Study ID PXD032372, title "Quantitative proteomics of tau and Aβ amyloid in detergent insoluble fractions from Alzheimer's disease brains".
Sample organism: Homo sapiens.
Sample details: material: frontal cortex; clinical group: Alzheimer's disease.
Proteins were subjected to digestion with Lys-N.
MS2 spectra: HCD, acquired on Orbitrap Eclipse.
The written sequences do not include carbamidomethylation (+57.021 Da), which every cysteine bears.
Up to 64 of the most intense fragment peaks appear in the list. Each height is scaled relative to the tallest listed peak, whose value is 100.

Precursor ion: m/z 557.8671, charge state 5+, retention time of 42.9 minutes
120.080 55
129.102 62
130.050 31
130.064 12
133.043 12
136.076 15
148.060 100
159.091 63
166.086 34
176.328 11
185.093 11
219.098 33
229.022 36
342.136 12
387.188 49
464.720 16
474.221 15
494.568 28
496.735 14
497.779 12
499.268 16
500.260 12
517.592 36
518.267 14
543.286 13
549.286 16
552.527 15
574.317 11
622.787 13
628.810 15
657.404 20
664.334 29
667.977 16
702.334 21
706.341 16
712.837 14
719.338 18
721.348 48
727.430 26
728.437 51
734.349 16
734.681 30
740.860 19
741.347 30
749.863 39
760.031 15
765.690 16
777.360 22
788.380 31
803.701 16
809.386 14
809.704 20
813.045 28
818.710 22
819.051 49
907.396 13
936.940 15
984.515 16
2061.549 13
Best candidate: KFQGIKHECQANGPEDLNRACIAE
How sure: 90%
Monoisotopic mass: 2784.3072 Da
Precursor error: -2.9 ppm
Intensity explained: 37%
Bond coverage: 8 of 23
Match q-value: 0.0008
Measured neutral mass: 2784.299 Da
Residues whose order the peaks leave open: K1-Q10, P14-N18, R19-C21
Annotation: y1 (148.060), immonium F (120.080), b21 3+ iso1 (819.051), b12 2+ (721.348), b13 2+ (749.863), y2 (219.098), y1-H2O (130.050), b13-NH3 2+ (741.347), b11 2+ (664.334), b21 3+ (818.710), y6-NH3 (702.334), b13-H2O 2+ (740.860), y6 (719.338), b10 2+ (628.810), b12-NH3 2+ (712.837), immonium C(cam) (133.043)